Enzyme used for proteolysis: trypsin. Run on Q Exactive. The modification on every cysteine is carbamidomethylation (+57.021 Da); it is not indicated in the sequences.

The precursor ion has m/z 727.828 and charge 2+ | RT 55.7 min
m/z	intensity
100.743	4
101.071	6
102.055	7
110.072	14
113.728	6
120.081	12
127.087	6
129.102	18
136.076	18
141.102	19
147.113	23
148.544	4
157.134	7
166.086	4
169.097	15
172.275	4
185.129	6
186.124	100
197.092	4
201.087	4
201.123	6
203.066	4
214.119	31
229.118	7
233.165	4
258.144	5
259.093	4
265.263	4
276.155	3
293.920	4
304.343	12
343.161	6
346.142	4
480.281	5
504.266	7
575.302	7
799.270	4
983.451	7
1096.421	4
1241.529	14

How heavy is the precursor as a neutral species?
Using (m/z − 1.00728) × 2, the mass is 1453.641 Da.

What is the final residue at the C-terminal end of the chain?
Lysine (K)

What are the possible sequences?
NVEEMNYADIEK
P(correct): 99%

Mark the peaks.
186.124 a2, 214.119 b2, 147.113 y1, 129.102 y1-H2O, 136.076 Y immonium, 1241.529 y10, 102.055 E immonium, 983.451 y8, 229.118 VE internal, 504.266 y4, 575.302 y5, 343.161 b3, 201.123 VE-CO internal, 258.144 y2-H2O, 259.093 EE internal, 197.092 b2-NH3, 276.155 y2